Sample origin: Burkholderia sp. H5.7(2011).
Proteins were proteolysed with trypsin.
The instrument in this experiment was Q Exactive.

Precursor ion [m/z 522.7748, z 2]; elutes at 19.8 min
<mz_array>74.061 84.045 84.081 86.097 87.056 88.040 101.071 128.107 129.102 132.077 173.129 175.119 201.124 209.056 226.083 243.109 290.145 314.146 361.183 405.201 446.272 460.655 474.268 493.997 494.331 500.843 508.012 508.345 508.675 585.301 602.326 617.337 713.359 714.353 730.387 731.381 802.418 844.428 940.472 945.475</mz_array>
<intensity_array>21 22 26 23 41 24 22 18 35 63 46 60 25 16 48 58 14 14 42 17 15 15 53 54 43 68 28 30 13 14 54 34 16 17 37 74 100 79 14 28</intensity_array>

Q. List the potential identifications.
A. VTNQQLADR
Confidence: 99%

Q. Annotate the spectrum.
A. {"T immonium": 74.061, "Q-NH3 immonium": 84.045, "L/I immonium": 86.097, "N immonium": 87.056, "D immonium": 88.040, "Q immonium": 101.071, "a2": 173.129, "y1": 175.119, "b2": 201.124, "y2": 290.145, "y3": 361.183, "y4": 474.268, "y5-NH3": 585.301, "y5": 602.326, "y6-NH3": 713.359, "y6": 730.387, "y7": 844.428, "y8": 945.475}

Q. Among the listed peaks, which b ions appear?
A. b2.

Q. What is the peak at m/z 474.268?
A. The ion y4 accounts for m/z 474.268: the last 4 residues (LADR), charge 1+.

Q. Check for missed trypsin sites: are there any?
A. No missed sites.